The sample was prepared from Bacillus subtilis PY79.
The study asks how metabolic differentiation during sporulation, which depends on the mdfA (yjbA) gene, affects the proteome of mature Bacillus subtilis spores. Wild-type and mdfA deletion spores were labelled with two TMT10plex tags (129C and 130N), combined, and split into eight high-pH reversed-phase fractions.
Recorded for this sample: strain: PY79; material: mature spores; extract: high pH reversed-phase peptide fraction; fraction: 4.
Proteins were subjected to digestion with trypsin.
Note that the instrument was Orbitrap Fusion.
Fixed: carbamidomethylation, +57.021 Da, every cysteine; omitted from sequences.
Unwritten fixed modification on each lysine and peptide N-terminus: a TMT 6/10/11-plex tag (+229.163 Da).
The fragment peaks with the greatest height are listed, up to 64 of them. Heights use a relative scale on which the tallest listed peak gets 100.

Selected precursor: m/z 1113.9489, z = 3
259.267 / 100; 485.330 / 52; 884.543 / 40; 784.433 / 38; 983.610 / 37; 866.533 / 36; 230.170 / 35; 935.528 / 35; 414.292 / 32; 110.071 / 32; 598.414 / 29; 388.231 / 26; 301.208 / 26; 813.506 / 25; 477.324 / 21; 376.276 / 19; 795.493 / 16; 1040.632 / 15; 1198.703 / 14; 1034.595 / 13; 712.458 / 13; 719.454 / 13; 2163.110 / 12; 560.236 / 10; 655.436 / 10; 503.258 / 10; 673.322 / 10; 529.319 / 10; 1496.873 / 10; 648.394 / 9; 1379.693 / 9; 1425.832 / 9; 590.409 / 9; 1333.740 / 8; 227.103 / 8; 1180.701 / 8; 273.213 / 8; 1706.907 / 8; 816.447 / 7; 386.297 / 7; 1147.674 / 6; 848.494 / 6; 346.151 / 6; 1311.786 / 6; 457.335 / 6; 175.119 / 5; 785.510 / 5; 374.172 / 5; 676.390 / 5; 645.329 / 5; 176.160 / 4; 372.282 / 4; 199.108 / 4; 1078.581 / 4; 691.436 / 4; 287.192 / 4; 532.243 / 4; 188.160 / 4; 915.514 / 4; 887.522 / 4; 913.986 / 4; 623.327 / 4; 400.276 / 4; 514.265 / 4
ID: ALAIGGTAVGTGINAHPEFGELVSEEITK
Estimated probability: 0.99
Modified residues: only the fixed ones
Chemical formula: C143[13C]8H245N35[15N]2O47
Share of listed intensity explained: 69%
Bonds covered: 24 of 28
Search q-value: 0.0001
Taxon: Bacillus subtilis
Neutral mass: 3338.825 Da
Annotated peaks: imm H = 110.071 | PE-CO internal = 199.108 | PE internal = 227.103 | intact tag = 230.170 | a1 = 273.213 | y3-NH3^2+ = 287.192 | b1 = 301.208 | PEF internal = 374.172 | y1 = 376.276 | a2 = 386.297 | b2 = 414.292 | a3 = 457.335 | y2 = 477.324 | b3 = 485.330 | PEFGE internal = 560.236 | y3 = 590.409 | b4 = 598.414 | b5 = 655.436 | PEFGEL internal = 673.322 | b6 = 712.458 | y4 = 719.454 | a7 = 785.510 | b7-H2O = 795.493 | b7 = 813.506 | y5 = 848.494 | b8-H2O = 866.533 | b8 = 884.543 | y6 = 935.528 | b9 = 983.610 | y7 = 1034.595 | b10 = 1040.632 | y8 = 1147.674 | b12-H2O = 1180.701 | b12 = 1198.703 | b13 = 1311.786 | y10 = 1333.740 | b14 = 1425.832 | b15 = 1496.873 | y13 = 1706.907